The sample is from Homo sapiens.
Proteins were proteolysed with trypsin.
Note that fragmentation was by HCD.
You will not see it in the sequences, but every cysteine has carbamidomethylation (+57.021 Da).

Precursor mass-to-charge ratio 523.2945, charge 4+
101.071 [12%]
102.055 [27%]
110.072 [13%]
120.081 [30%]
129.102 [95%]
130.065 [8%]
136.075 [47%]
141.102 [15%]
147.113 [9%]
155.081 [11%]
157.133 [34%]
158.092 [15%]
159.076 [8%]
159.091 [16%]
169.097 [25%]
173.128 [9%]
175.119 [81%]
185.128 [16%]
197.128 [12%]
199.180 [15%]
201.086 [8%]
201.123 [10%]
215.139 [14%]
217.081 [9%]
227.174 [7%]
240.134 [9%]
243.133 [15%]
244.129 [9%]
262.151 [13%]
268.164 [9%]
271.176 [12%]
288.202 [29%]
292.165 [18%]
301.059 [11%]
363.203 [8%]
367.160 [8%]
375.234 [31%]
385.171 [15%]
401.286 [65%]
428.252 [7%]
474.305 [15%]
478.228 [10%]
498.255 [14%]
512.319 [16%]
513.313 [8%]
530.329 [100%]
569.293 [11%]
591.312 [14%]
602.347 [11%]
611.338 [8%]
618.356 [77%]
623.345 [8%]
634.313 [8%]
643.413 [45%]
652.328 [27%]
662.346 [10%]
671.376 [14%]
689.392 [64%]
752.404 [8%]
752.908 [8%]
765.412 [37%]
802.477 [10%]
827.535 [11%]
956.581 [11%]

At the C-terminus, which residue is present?
Arginine (R)

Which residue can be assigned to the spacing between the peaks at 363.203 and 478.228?
The two peaks differ by 115.025; this matches aspartate (D), residue mass 115.027.

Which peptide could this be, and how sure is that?
YKADLATDQKEALLELLR, very strong, 99%

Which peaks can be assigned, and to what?
101.071 imm. Q
102.055 imm. E
136.075 imm. Y
158.092 y1-NH3
175.119 y1
271.176 y2-NH3
288.202 y2
292.165 b2
363.203 b3
401.286 y3
428.252 KADL internal
478.228 b4
512.319 y4-H2O
530.329 y4
591.312 b5
643.413 y5
662.346 b6
827.535 y7
956.581 y8

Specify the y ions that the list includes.
y1, y2, y3, y4, y5, y7 and y8.